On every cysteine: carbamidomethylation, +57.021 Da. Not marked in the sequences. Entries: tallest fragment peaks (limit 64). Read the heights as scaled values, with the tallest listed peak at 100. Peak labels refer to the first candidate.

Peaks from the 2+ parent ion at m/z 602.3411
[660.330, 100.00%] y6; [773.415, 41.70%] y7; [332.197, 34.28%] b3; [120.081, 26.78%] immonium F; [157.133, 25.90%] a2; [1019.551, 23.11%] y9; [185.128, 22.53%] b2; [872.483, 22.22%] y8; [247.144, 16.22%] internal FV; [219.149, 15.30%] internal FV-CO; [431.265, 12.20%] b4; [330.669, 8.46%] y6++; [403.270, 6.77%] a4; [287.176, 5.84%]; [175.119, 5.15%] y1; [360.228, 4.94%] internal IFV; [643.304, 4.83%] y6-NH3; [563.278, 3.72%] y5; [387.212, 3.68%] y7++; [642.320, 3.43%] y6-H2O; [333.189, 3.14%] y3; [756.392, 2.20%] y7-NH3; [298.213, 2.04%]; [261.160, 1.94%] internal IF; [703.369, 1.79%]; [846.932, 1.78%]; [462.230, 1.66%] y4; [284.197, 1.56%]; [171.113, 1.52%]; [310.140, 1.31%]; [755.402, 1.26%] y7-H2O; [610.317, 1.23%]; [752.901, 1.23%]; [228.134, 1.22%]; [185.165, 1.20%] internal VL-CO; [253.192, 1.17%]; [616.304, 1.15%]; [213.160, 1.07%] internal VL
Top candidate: AIFVLPTESAR
Posterior probability: 0.99
Modifications: none; Monoisotopic mass: 1202.6659 Da; Mass error: +1.4 ppm; Backbone bonds with an ion: 8 of 10; Observed mass: 1202.668 Da; Order taken from the database: A1-I2, S9-A10

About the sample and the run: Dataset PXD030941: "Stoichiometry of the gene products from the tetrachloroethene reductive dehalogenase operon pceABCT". The sample comes from Dehalobacter restrictus. Proteolytic enzyme: trypsin. Which instrument and fragmentation? Orbitrap Exploris 480 and HCD.